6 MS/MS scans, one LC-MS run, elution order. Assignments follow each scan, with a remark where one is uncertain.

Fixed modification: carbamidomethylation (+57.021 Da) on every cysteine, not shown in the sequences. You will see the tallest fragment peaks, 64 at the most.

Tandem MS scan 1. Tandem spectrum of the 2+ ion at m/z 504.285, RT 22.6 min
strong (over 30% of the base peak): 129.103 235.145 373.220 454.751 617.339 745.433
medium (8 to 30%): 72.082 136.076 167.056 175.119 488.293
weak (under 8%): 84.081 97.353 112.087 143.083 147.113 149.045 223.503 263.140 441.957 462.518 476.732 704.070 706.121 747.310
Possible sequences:
#1 VYKEANKR (95%)
Protein: non-specific serine/threonine protein kinase (PP_2912, Q88IT7)
Labelled peaks: 72.082: imm V, 84.081: imm K-NH3, 112.087: imm R-NH3, 136.076: imm Y, 175.119: y1, 235.145: a2, 263.140: b2, 373.220: y6^2+, 454.751: y7^2+, 488.293: y4, 617.339: y5, 745.433: y6

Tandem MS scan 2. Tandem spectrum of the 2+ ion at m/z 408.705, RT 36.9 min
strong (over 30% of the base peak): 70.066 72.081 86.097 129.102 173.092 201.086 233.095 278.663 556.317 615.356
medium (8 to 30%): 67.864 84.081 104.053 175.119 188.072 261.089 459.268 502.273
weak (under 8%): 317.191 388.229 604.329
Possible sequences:
#1 MEPGVQR (45%)
Labelled peaks: 70.066: imm P, 72.081: imm V, 104.053: imm M, 175.119: y1, 233.095: a2, 261.089: b2, 278.663: y5^2+, 459.268: y4, 556.317: y5

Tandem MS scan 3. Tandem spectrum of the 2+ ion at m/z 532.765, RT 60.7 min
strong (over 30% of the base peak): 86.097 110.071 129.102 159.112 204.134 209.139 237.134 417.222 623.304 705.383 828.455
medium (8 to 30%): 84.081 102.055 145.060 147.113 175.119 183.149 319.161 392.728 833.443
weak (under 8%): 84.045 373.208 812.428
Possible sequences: unknown

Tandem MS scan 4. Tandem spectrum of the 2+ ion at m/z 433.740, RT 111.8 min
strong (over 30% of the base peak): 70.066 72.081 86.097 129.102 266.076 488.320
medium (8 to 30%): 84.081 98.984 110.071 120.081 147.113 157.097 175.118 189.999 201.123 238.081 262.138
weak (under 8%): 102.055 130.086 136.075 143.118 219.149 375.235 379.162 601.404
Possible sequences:
#1 FSSGITVR (40%)
Labelled peaks: 72.081: imm V, 86.097: imm L/I, 120.081: imm F, 175.118: y1, 201.123: int TV, 375.235: y3, 379.162: b4, 488.320: y4

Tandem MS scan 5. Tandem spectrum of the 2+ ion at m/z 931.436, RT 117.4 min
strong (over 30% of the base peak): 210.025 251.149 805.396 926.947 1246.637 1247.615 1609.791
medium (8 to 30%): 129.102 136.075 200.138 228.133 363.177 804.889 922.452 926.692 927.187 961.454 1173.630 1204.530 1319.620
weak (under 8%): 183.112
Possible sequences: unknown

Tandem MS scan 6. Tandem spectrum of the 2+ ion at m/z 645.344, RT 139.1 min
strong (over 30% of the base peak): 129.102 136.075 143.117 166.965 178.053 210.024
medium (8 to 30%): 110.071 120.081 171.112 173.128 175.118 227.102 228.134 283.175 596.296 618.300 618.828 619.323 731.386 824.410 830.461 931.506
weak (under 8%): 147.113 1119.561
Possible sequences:
#1 GLGMTVIVEADGK (90%)
Protein: Arabinose 5-phosphate isomerase (kdsD, Q88P95)
Labelled peaks: 129.102: y1-H2O, 143.117: a2, 147.113: y1, 171.112: b2, 228.134: b3, 618.300: y6, 731.386: y7, 830.461: y8, 931.506: y9, 1119.561: y11

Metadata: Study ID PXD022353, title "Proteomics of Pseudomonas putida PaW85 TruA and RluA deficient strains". Sample species: Pseudomonas putida KT2440. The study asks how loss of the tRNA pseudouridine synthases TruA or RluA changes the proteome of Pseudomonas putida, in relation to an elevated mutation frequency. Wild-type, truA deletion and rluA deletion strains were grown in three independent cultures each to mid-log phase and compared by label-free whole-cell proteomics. Experimental condition: strain: PaW85 (KT2440 isogenic); material: whole cells; genotype: rluA deletion; medium: M9 glucose + casamino acids; time: mid-log phase. Digestion of the proteins employed trypsin. The peptides were measured on LTQ Orbitrap XL.